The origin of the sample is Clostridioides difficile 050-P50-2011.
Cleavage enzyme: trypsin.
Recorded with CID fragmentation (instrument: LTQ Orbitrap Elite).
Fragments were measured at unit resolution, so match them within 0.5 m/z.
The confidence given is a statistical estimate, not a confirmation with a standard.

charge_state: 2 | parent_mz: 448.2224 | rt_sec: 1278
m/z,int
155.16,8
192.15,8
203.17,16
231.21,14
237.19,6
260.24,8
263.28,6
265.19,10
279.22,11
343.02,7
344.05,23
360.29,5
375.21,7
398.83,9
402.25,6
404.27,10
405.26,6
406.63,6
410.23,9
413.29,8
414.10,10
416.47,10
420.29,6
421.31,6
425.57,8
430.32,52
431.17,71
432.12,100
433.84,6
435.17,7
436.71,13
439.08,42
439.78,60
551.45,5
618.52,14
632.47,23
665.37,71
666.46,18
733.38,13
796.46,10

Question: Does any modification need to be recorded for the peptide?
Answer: Yes, the peptide has oxidation on M4.

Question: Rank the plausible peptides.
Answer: VMNM(ox)LSGK (confidence 0.95)

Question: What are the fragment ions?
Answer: a2 203.17 | b2 231.21 | y7^2 398.83 | y4 404.27 | precursor-H2O^2 439.08 | y5 551.45 | y6 665.37 | y6 M+1 666.46 | y7 796.46

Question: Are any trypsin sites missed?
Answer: Count: 0.

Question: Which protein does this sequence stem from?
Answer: ABC transporter glycine betaine/carnitine/choline permease (opuCC, A0AB74QB26), residues 474 to 481; number of other genes with the same peptide: 1.

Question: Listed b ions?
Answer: b2.

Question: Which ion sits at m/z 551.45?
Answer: Identity of m/z 551.45: y5 - the last 5 residues (MLSGK), charge 1+.